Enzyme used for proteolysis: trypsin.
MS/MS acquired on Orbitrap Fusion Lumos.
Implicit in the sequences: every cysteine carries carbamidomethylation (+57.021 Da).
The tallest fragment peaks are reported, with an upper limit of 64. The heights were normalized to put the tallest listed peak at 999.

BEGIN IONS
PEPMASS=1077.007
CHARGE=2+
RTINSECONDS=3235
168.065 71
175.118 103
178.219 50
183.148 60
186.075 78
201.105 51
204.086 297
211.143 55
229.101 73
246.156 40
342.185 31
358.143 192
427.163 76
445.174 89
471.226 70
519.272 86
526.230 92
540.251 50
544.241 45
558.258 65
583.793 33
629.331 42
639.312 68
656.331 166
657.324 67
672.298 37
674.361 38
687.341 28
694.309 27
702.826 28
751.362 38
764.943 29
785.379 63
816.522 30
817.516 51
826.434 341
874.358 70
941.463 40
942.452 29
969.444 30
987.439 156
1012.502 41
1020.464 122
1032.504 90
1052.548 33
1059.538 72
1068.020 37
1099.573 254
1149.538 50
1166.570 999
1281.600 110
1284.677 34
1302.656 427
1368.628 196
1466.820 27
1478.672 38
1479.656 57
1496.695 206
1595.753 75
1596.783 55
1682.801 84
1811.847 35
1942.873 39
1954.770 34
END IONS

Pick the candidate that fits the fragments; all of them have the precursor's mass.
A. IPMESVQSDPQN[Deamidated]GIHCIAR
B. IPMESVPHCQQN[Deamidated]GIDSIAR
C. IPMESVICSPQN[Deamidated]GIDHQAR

Select A (IPMESVQSDPQN[Deamidated]GIHCIAR).

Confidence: firm, 99%
Ion assignments: y1 175.118; y2 246.156; y4 519.272; y5 656.331; y7 826.434; y8 941.463; y10 1166.570; y10++ 583.793; y11 1281.600; y12 1368.628; y13 1496.695; y14 1595.753; y15 1682.801; y16 1811.847; y17 1942.873; y18++ 1020.464; b2 211.143; b3 342.185; b4 471.226; b5 558.258; b6 657.324; b7 785.379; b9 987.439; y10-NH3 1149.538; y13-H2O 1478.672; b5-H2O 540.251; b6-H2O 639.312; b9-H2O 969.444; a2 183.148; a6 629.331; internal PM-CO 201.105; internal PM 229.101; internal PME 358.143; internal PMES 445.174; internal PMESV 544.241; internal PMESVQ 672.298